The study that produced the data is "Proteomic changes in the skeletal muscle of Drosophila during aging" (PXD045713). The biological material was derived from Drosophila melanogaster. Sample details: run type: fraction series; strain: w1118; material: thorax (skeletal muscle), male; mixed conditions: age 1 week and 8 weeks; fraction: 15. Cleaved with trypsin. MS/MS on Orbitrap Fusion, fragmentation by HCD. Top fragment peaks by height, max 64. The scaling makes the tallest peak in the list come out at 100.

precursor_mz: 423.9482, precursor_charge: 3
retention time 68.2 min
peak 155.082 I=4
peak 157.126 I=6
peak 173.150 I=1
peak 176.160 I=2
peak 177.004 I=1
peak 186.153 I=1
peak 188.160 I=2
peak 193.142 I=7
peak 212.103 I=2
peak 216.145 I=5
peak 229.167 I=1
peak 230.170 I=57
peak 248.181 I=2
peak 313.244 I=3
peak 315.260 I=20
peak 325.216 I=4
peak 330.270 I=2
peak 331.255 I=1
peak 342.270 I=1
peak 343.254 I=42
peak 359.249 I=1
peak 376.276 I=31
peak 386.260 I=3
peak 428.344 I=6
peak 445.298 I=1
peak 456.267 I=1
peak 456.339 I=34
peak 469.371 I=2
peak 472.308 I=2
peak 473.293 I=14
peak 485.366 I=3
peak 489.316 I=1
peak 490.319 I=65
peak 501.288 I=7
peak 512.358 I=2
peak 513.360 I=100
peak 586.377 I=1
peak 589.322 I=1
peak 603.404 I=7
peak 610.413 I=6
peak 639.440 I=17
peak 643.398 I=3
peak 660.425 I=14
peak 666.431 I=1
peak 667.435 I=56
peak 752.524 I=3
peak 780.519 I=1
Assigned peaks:
155.082  int. GP
212.103  int. GPG
230.170  intact tag
315.260  a1
343.254  b1
359.249  y1-NH3
376.276  y1
428.344  a2
456.339  b2
472.308  y2-H2O
473.293  y2-NH3
485.366  a3
490.319  y2
513.360  b3
586.377  y3-NH3
603.404  y3
610.413  b4
639.440  a5
643.398  y4-NH3
660.425  y4
667.435  b5
752.524  a6
780.519  b6
Peptide call: (tmt)-LLGPGLNK(tmt) (confidence 0.99)
Modifications: a TMT 6/10/11-plex tag on the N-terminus and a TMT 6/10/11-plex tag on K8 | Molecular formula: C53[13C]8H106N12[15N]2O14 | Theoretical neutral mass: 1268.8222 Da | Precursor mass error: +0.4 ppm | Share of listed intensity explained: 89% | Backbone bonds with an ion: 7 of 7 | From protein: Large ribosomal subunit protein uL1 (RpL10Ab, Q9VTP4) | Location: 123-130 | Taxon: Drosophila melanogaster | Precursor neutral mass: 1268.823 Da | Order not shown by the fragments: none